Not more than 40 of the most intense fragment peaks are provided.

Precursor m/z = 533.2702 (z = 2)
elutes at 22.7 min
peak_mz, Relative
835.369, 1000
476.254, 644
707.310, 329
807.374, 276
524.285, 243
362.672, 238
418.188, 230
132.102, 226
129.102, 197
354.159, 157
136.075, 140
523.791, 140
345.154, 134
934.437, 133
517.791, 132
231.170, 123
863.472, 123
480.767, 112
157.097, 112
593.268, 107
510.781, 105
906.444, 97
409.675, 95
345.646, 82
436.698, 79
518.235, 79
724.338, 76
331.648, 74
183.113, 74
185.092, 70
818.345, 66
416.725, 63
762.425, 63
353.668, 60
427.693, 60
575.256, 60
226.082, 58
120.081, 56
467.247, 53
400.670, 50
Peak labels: 132.10 y1; 231.17 y2; 593.27 b5; 707.31 b6; 354.16 b6^2; 835.37 b7; 418.19 b7^2; 934.44 b8; 518.24 b4-H2O; 575.26 b5-H2O; 345.15 b6-H2O^2; 345.65 b6-NH3^2; 818.35 b7-NH3; 409.68 b7-NH3^2; 807.37 a7; 906.44 a8; 136.08 Y immonium
Suggested sequence: ERYSGNQVL (confidence 0.99)
PTMs: none
Chemical formula: C45H72N14O16
Theoretical neutral mass: 1064.5251 Da
Cleavages seen: 4 of 8
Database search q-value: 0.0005
Measured neutral mass: 1064.526 Da
Order not fixed by the main ion series: E1-G5

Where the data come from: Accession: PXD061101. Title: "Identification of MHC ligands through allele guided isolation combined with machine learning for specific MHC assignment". organism=Homo sapiens. W6/32 immunoprecipitation of MHC class I from CHAPS lysates, TFA elution, split onto C18 Sep-Pak with 5/20/35/50% ACN or sequential elution, C18 desalting; nanoLC (EASY-nLC 1200, C18-AQ, 44 min) on Orbitrap Exploris 480 / Q Exactive, DDA. Sample details: strain: LP-1; material: cell line MHC class I immunopeptides; extract: 35% acetonitrile C18 elution. No protease digestion was performed before the peptides were measured. The method of fragmentation was HCD.